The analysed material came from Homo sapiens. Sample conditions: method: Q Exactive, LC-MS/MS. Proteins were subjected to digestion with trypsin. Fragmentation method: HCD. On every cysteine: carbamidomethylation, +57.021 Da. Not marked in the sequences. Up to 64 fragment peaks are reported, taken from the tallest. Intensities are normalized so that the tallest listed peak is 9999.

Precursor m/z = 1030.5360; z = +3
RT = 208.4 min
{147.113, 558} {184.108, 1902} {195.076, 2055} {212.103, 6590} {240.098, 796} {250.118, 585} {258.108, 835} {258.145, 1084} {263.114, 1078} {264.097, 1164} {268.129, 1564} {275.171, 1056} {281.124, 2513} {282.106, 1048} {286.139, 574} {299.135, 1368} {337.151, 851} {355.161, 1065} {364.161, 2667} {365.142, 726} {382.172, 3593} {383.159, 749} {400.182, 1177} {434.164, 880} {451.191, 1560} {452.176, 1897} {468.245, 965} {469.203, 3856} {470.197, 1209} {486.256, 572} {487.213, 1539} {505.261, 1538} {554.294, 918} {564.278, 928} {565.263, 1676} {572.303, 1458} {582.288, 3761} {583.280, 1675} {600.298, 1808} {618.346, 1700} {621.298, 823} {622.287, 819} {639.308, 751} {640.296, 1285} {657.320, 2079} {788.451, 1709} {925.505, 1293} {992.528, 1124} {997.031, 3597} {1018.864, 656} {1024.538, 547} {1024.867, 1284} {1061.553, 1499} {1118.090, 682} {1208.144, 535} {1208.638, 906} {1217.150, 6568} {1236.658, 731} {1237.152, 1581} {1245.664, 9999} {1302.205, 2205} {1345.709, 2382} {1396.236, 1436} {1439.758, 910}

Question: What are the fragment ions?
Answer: 147.113 = y1, 275.171 = y2, 505.261 = y4, 618.346 = y5, 788.451 = y7, 925.505 = y8, 997.031 = y17²⁺, 1061.553 = y18²⁺, 1118.090 = y19²⁺, 1217.150 = y21²⁺, 1245.664 = y22²⁺, 1302.205 = y23²⁺, 1345.709 = y24²⁺, 1396.236 = y25²⁺, 212.103 = b2, 299.135 = b3, 400.182 = b4, 487.213 = b5, 600.298 = b6, 657.320 = b7, 258.145 = y2-NH3, 1208.144 = y21-H2O²⁺, 1208.638 = y21-NH3²⁺, 1236.658 = y22-H2O²⁺, 1237.152 = y22-NH3²⁺, 195.076 = b2-NH3, 281.124 = b3-H2O, 282.106 = b3-NH3, 382.172 = b4-H2O, 383.159 = b4-NH3, 469.203 = b5-H2O, 582.288 = b6-H2O, 639.308 = b7-H2O, 640.296 = b7-NH3, 184.108 = a2, 572.303 = a6, 1024.538 = precursor-H2O³⁺, 1024.867 = precursor-NH3³⁺, 240.098 = int(EQ-H2O), 258.108 = int(EQ), 268.129 = int(PST-H2O), 286.139 = int(PST), 486.256 = int(PSTSL)

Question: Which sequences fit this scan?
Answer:
  NPSTSLGPTLEPEEVVNRLMHGILTEQK, probability 99%